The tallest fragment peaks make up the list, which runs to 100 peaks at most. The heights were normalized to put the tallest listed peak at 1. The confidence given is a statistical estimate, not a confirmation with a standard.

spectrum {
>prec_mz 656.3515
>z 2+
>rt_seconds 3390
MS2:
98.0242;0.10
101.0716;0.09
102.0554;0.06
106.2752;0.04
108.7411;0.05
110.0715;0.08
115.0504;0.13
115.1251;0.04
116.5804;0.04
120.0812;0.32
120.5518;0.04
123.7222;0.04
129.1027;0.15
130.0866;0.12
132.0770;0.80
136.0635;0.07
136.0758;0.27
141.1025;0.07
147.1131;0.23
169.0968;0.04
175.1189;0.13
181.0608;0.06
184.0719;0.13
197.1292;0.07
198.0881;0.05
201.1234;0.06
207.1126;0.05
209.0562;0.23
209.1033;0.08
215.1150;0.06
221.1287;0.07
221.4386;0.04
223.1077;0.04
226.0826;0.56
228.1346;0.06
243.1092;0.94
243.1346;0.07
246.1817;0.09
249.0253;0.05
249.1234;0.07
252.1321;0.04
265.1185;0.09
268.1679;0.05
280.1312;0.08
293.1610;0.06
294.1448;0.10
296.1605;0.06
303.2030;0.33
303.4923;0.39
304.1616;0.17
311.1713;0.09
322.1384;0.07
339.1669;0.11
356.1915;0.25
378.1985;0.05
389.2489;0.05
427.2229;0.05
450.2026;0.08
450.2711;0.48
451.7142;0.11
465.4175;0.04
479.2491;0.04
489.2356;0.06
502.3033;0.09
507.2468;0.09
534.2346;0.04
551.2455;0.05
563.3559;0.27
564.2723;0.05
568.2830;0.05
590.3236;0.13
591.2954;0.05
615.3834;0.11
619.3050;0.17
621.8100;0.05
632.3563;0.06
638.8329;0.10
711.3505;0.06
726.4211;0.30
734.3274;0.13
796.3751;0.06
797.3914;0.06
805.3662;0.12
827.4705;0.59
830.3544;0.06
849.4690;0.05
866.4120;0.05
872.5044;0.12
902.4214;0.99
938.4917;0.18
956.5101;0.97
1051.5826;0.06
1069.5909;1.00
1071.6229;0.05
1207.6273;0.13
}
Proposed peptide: NQLETYLFGVK (prob. 0.99)
Modified residues: none
Monoisotopic mass: 1310.6871 Da
Intensity explained: 53%
Bond coverage: 9 of 10
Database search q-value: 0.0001
Protein's organism: Drosophila melanogaster
Observed mass: 1310.688 Da
Order taken from the database: N1-Q2
Fragment annotation:
y9: 1069.5909
y8: 956.5101
b2: 243.1092
y7: 827.4705
b2-NH3: 226.0826
y4: 450.2711
y3: 303.2030
immonium F: 120.0812
y6: 726.4211
immonium Y: 136.0758
y5: 563.3559
b3: 356.1915
y1: 147.1131
y8-H2O: 938.4917
y1-H2O: 129.1027
y10-H2O(2+): 590.3236
y1-NH3: 130.0866
b3-NH3: 339.1669
internal LETY: 507.2468
immonium Q: 101.0716
internal TY: 265.1185
y2: 246.1817
internal LE: 243.1346
a2: 215.1150
y9-H2O: 1051.5826
immonium E: 102.0554

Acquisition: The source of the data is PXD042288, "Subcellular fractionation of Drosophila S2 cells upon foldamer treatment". Sampled organism(s): Drosophila melanogaster. Sample details: material: cultured cells; medium: Schneider's Drosophila medium; time: 48 h. Digestion enzyme: trypsin. Peptides were fragmented with HCD and the spectra were recorded on Q Exactive HF.